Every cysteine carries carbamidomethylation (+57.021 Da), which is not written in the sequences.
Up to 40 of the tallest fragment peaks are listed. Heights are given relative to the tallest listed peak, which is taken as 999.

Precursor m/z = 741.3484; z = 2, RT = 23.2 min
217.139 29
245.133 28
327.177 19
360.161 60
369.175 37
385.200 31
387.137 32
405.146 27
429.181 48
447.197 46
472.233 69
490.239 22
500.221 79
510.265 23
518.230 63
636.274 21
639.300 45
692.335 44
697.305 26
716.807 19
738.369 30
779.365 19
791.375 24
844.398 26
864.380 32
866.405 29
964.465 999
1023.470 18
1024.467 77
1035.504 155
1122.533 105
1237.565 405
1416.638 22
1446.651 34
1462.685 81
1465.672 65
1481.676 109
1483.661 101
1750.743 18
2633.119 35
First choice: MIDSAPEVEEYAK
Conf.: near certain, 99%
Chemical formula: C64H100N14O24S; Precursor error: +4.5 ppm; Explained intensity: 67%; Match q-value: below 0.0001; Measured neutral mass: 1480.682 Da; Order not shown by the fragments: M1-I2, P6-E7, E9-K13
What each peak is: a2+ at 217.139; b2+ at 245.133; b3+ at 360.161; b4-H2O+ at 429.181; b4+ at 447.197; a5+ at 490.239; b5-H2O+ at 500.221; b5+ at 518.230; y5+ at 639.300; y6+ at 738.369; y8+ at 964.465; y9+ at 1035.504; y10+ at 1122.533; y11+ at 1237.565

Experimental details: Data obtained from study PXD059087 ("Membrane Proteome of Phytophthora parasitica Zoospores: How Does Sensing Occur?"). Source species: Phytophthora nicotianae. Sample conditions: material: zoospore flagella membrane fraction; time: zoospore stage; medium: V8 liquid medium, then 2% water agar for 7 days, zoospores released in water; extract: membrane-enriched (Mem-PER), SDS-PAGE gel band in-gel tryptic digest. Proteolysis was carried out with trypsin. For these measurements the instrument was timsTOF Pro.